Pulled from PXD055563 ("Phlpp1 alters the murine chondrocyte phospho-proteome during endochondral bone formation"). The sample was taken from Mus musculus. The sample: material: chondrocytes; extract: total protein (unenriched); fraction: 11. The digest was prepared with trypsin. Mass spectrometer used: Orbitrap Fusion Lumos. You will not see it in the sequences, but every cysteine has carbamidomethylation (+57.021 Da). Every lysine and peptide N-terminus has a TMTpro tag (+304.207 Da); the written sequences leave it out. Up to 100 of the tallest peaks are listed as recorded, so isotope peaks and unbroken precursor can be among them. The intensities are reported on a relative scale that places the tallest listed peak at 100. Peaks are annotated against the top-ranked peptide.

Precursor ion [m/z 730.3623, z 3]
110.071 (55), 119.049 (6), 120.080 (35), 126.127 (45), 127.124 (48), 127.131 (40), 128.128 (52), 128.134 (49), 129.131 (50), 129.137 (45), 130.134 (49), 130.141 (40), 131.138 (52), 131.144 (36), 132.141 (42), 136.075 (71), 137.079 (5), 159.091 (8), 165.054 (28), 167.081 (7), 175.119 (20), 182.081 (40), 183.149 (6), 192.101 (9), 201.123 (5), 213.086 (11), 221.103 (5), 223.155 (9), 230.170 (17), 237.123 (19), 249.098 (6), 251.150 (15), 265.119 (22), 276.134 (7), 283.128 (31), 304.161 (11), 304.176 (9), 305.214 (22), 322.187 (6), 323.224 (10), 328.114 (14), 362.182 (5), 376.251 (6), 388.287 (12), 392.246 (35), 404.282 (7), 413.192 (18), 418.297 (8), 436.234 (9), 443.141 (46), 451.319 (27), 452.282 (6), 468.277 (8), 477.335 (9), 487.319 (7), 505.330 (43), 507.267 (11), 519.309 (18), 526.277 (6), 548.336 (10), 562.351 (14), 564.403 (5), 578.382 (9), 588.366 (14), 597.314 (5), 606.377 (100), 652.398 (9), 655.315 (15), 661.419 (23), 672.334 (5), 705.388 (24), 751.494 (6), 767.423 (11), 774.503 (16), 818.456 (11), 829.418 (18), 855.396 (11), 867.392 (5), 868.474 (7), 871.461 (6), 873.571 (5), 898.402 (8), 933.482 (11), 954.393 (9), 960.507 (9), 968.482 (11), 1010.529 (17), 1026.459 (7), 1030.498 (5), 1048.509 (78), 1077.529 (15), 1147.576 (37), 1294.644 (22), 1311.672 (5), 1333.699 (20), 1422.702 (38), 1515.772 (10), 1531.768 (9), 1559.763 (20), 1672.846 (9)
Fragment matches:
mz,ion
182.081,y(1) +Y
283.128,y(2) +T
392.246,b(1) +S
505.330,b(2) +L
606.377,b(3) +T
818.456,b(5) +PD
933.482,b(6) +D
1048.509,b(7) +D
1147.576,b(8) +V
1294.644,b(9) +F
1422.702,b(10) +Q
1559.763,b(11) +H
1672.846,b(12) +L
265.119,y(2)-H2O
487.319,b(2)-H2O
588.366,b(3)-H2O
1030.498,b(7)-H2O
477.335,a(2)
578.382,a(3)
1531.768,a(11)
213.086,int(PD)
223.155,int(HL-CO)
251.150,int(HL)
276.134,int(FQ)
322.187,int(HLA)
328.114,int(PDD)
413.192,int(FQH)
443.141,int(PDDD)
526.277,int(FQHL)
110.071,immonium H
120.080,immonium F
136.075,immonium Y
305.214,cleaved tag
126.127,reporter
127.124,reporter
127.131,reporter
128.128,reporter
128.134,reporter
129.131,reporter
129.137,reporter
130.134,reporter
130.141,reporter
131.138,reporter
131.144,reporter
132.141,reporter
137.079,immonium Y isotope
Putative IDs:
1. SLTPDDDVFQHLAYTY (prob. 99%)
Mods: only the fixed ones | Molecular formula: C94[13C]7H146N20[15N]2O32 | Monoisotopic mass: 2188.0649 Da | Intensity explained: 71% | Bonds covered: 13 of 15 | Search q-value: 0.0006 | Protein match: Carboxypeptidase M (Cpm, Q80V42) | Location: 214-229 | Neutral mass: 2188.065 Da | Residues the ladder does not order: P4-D5, A13-Y14